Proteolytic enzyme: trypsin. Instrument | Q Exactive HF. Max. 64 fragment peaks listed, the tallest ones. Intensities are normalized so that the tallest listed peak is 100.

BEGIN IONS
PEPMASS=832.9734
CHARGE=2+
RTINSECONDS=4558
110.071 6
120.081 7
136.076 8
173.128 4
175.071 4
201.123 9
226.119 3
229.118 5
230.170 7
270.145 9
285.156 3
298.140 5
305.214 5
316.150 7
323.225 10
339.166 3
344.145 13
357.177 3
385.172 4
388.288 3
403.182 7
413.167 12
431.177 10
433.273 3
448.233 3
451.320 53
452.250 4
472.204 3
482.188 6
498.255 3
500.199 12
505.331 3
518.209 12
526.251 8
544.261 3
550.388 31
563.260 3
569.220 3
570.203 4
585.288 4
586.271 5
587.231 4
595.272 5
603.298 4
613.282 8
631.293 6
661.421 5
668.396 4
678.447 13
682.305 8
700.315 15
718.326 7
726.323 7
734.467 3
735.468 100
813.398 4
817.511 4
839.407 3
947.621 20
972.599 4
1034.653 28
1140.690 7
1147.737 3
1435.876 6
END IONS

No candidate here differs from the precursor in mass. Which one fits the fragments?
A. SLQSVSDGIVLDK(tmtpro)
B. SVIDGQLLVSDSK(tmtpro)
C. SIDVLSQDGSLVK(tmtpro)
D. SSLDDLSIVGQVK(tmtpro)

SSLDDLSIVGQVK(tmtpro), candidate D. Matched fragment ions of the b and y series: 2 for A, 1 for B, 4 for C and 12 for D.

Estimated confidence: 99%
Interpreted peaks: int SL-CO at 173.128, b2 at 175.071, int SL at 201.123, int LD at 229.118, b3-H2O at 270.145, int VGQ at 285.156, int SLD-H2O at 298.140, intact tag at 305.214, int SLD at 316.150, int LDD at 344.145, b4-H2O at 385.172, b4 at 403.182, int SLDD at 431.177, y1 at 451.320, b5-H2O at 500.199, b5 at 518.209, y2 at 550.388, a6 at 603.298, b6-H2O at 613.282, b6 at 631.293, y3-NH3 at 661.421, y3 at 678.447, b7-H2O at 700.315, b7 at 718.326, y4 at 735.468, b8-H2O at 813.398, y5-NH3 at 817.511, y6 at 947.621, y7 at 1034.653, y8 at 1147.737